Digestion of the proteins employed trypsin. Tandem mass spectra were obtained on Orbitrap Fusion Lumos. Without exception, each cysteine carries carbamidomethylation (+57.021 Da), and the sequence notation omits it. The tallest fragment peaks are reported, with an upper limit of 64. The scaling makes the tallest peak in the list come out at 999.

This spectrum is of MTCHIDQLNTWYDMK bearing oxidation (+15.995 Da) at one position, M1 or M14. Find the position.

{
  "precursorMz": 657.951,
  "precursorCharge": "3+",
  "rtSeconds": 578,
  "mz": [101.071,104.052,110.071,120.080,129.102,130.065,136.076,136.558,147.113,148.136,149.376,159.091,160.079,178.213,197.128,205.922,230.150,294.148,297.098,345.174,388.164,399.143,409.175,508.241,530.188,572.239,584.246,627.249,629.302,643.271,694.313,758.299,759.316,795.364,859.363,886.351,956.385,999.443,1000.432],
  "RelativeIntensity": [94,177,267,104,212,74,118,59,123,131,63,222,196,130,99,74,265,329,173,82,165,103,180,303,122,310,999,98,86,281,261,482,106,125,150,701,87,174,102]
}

The residue carrying it is M14: MTCHIDQLNTWYDM[Oxidation]K. Compatible with y2 at 294.148, b6 at 758.299 and b7 at 886.351: M14. Not compatible: M1.

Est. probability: 99%
Assignments:
mz,ion
147.113,y1
294.148,y2
409.175,y3
572.239,y4
859.363,y6
530.188,b4
643.271,b5
758.299,b6
886.351,b7
999.443,b8
129.102,y1-H2O
230.150,y2-CH4SO
508.241,y4-CH4SO
795.364,y6-CH4SO
956.385,y7-NH3
399.143,int TCH
101.071,Imm-Q
104.052,Imm-M
110.071,Imm-H
136.076,Imm-Y
159.091,Imm-W